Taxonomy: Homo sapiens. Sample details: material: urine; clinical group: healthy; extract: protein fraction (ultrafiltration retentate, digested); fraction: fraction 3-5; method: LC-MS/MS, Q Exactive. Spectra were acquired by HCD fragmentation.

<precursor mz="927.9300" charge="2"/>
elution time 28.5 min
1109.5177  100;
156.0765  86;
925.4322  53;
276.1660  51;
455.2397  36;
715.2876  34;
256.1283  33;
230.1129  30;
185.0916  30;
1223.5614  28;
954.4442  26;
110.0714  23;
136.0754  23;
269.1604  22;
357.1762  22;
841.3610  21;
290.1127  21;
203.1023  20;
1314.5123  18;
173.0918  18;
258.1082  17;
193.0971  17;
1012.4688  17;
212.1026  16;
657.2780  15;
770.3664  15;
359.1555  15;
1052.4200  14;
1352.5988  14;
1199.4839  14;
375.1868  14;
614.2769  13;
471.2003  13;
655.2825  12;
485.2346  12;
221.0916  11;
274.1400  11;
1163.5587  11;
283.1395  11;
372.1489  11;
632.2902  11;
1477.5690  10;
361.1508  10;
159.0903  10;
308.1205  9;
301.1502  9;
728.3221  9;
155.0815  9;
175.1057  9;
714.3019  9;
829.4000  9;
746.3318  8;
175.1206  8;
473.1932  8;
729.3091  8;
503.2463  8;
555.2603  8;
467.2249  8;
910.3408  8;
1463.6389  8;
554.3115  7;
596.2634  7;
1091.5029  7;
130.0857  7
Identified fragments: {"y1 +H": 156.0765, "y2 +I": 269.1604, "y3 +W": 455.2397, "y4 +V": 554.3115, "y7 +PNC[Carbamidomethyl]": 925.4322, "y8 +S": 1012.4688, "y9 +P": 1109.5177, "y9++": 555.2603, "y10 +N": 1223.5614, "y11 +E": 1352.5988, "b2 +TT": 203.1023, "b3 +A": 274.1400, "b4 +T": 375.1868, "b5 +Q": 503.2463, "b6 +E": 632.2902, "b7 +N": 746.3318, "y9-H2O": 1091.5029, "y12-NH3": 1463.6389, "b2-H2O": 185.0916, "b3-H2O": 256.1283, "b4-H2O": 357.1762, "b5-H2O": 485.2346, "b6-H2O": 614.2769, "b7-H2O": 728.3221, "b7-NH3": 729.3091, "a2": 175.1057, "int TA-H2O": 155.0815, "int TA": 173.0918, "int NP": 212.1026, "int TQ": 230.1129, "int QE": 258.1082, "int ATQ-H2O": 283.1395, "int ATQ": 301.1502, "int TQE": 359.1555, "int QEN": 372.1489, "int PNC[Carbamidomethyl]V": 471.2003, "int PSPNC[Carbamidomethyl]V": 655.2825, "int PNC[Carbamidomethyl]VW": 657.2780, "int PNC[Carbamidomethyl]VWI": 770.3664, "H immonium": 110.0714, "W immonium": 159.0903}
Leading candidate: TTATQENPSPNC[Carbamidomethyl]VWIH
Probability correct: 0.99
Theoretical neutral mass: 1853.8366 Da
Error: +4.7 ppm
Intensity explained: 70%
Bonds covered: 12 of 15
Source protein: C-type lectin domain family 7 member A (CLEC7A, Q9BXN2)
Neutral mass: 1853.845 Da
Residues whose order the peaks leave open: P10-C12